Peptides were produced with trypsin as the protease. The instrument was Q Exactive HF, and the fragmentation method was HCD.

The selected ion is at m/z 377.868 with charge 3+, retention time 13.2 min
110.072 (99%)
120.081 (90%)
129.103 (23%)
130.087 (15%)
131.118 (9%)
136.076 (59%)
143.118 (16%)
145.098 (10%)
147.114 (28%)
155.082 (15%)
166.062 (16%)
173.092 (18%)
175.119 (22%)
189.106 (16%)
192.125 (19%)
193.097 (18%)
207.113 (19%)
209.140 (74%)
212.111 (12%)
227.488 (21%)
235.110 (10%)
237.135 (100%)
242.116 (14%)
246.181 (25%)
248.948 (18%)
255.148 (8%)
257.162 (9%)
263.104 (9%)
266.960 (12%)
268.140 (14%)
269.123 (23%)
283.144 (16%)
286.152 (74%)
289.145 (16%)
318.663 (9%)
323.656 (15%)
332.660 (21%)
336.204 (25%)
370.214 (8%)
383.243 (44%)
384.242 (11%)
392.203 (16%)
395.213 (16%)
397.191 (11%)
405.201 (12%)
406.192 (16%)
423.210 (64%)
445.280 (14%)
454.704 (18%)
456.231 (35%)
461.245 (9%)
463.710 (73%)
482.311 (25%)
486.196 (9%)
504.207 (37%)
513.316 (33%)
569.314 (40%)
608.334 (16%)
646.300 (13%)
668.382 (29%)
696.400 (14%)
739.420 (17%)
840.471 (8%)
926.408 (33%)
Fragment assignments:
- 175.119: y(1) +R
- 456.231: y(3) +SH(cam)
- 569.314: y(4) +I
- 668.382: y(5) +V
- 739.420: y(6) +A
- 370.214: y(6)++
- 840.471: y(7) +T
- 110.072: imm(H)
- 136.076: imm(Y)
Call: AGYTAVISH(cam)R (0.75)
Precursor neutral mass: 1130.582 Da